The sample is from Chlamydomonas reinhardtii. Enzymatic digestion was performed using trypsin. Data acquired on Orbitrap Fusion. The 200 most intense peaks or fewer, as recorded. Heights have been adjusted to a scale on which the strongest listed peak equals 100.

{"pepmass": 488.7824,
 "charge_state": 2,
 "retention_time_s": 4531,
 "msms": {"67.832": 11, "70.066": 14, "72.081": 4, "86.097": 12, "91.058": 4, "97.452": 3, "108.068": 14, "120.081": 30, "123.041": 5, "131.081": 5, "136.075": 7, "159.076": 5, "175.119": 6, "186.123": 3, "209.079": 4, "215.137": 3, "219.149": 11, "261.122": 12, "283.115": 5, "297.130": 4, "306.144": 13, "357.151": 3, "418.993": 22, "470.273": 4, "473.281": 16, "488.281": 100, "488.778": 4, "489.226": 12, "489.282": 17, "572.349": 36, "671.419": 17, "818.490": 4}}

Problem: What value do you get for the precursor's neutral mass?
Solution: Take the m/z, subtract 1.00728, multiply what remains by 2, and you get 975.550 Da.

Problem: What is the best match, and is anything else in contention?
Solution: SAFVVLQGR
Match probability: 99%
Next best: none found

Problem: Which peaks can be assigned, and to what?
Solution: 175.119 [y1] | 473.281 [y4] | 572.349 [y5] | 671.419 [y6] | 818.490 [y7] | 159.076 [b2] | 306.144 [b3] | 131.081 [a2] | 488.778 [prec^2] | 72.081 [imm. V] | 86.097 [imm. L/I] | 120.081 [imm. F]

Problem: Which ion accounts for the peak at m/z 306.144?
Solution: That's b3 at m/z 306.144, in other words the first 3 residues (SAF), charge 1+.

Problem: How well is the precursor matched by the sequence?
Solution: The calculated value is m/z 488.7824, and the resulting error is +0.1 ppm.